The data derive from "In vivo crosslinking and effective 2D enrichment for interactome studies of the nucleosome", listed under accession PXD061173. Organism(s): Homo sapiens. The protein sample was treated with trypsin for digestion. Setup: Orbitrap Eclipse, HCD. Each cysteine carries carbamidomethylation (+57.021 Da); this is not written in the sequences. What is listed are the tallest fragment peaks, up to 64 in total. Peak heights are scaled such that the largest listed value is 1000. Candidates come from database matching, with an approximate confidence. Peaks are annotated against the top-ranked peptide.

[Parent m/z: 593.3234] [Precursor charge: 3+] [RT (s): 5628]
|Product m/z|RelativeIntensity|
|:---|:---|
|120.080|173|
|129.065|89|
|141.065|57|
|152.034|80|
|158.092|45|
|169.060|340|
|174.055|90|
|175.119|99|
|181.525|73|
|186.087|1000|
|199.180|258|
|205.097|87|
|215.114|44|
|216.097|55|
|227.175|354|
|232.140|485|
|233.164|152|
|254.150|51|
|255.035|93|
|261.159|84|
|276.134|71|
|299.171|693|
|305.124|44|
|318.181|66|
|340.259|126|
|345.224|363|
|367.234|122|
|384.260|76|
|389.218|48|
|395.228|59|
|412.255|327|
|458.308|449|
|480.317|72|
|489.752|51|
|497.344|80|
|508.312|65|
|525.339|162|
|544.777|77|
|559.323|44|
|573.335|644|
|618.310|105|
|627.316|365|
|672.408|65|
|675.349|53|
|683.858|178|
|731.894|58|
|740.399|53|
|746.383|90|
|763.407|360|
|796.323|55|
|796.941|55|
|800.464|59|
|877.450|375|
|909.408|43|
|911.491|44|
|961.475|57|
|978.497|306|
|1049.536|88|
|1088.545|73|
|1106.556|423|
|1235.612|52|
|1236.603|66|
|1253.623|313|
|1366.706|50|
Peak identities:
y1: 175.12
y2: 232.14
y3: 345.22
y4: 458.31
y5: 573.34
y6: 763.41
y7: 877.45
y8: 978.50
y8²⁺: 489.75
y9: 1049.54
y10: 1106.56
y11: 1253.62
y11²⁺: 627.32
y12: 1366.71
y12²⁺: 683.86
y13²⁺: 740.40
y14²⁺: 796.94
b2: 186.09
b3: 299.17
b4: 412.26
b5: 525.34
b6: 672.41
b8: 800.46
y2-NH3: 215.11
y6-NH3: 746.38
y8-NH3: 961.48
y10-H2O: 1088.55
y10-H2O²⁺: 544.78
y11-H2O: 1235.61
y11-NH3: 1236.60
y11-H2O²⁺: 618.31
y12-NH3²⁺: 675.35
y13-NH3²⁺: 731.89
b2-NH3: 169.06
b4-NH3: 395.23
b5-NH3: 508.31
a2: 158.09
a4: 384.26
a5: 497.34
int. GA: 129.07
int. LL-CO: 199.18
int. FG: 205.10
int. TN: 216.10
int. LL: 227.18
int. IF-CO: 233.16
int. IF: 261.16
int. FGA: 276.13
int. NW(kyn): 305.12
int. IFG: 318.18
int. LLI: 340.26
int. IFGA: 389.22
imm(F): 120.08
Best match: GQLLIFGATNW(kyn)DLIGR (probable, 90%)
Modified residues: oxidation to kynurenine on W11 | Protein: Protein RCC2 (RCC2, Q9P258) | Order taken from the database: G1-Q2